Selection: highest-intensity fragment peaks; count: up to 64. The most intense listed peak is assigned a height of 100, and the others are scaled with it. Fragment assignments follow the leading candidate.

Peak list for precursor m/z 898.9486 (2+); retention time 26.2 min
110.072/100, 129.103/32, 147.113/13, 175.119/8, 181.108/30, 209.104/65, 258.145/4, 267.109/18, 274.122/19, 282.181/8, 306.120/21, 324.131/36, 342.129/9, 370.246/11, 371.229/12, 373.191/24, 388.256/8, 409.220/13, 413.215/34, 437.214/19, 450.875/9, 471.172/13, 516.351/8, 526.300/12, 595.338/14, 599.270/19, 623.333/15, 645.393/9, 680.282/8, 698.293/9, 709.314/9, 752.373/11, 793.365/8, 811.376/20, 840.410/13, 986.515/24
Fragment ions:
| m/z | ion |
|---|---|
| 110.072 | Imm-H |
| 129.103 | y(1)-H2O |
| 147.113 | y(1) |
| 181.108 | a(2) |
| 209.104 | b(2) |
| 258.145 | internal-EK |
| 274.122 | internal-IC[Carbamidomethyl] |
| 306.120 | b(3)-H2O |
| 324.131 | b(3) |
| 342.129 | internal-PED |
| 370.246 | y(3)-H2O |
| 371.229 | y(3)-NH3 |
| 388.256 | y(3) |
| 409.220 | a(4) |
| 437.214 | b(4) |
| 471.172 | internal-PEDE |
| 516.351 | y(4) |
| 599.270 | internal-PEDEK |
| 645.393 | y(5) |
| 680.282 | b(6)-H2O |
| 698.293 | b(6) |
| 793.365 | b(7)-H2O |
| 811.376 | b(7) |
| 986.515 | y(8) |
Likeliest peptide: HADIC[Carbamidomethyl]TLPEDEKQIK - 99%
Modified residues: carbamidomethylation on C5; Chemical formula: C76H125N21O27S; Calculated mass: 1795.8774 Da; Backbone bonds with an ion: 9 of 14; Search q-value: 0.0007; Protein match: Albumin (ALB, P35747); Protein positions: 533-547; Protein's organism: Equus caballus; Observed mass: 1795.883 Da; Order not shown by the fragments: H1-A2, C5-T6, P8-D10, Q13-I14

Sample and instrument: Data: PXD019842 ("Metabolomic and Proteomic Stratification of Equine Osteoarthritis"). The sample material stems from Equus caballus. The sample: material: synovial fluid; extract: native (no depletion). The protease used was trypsin. Instrument of acquisition: Q Exactive.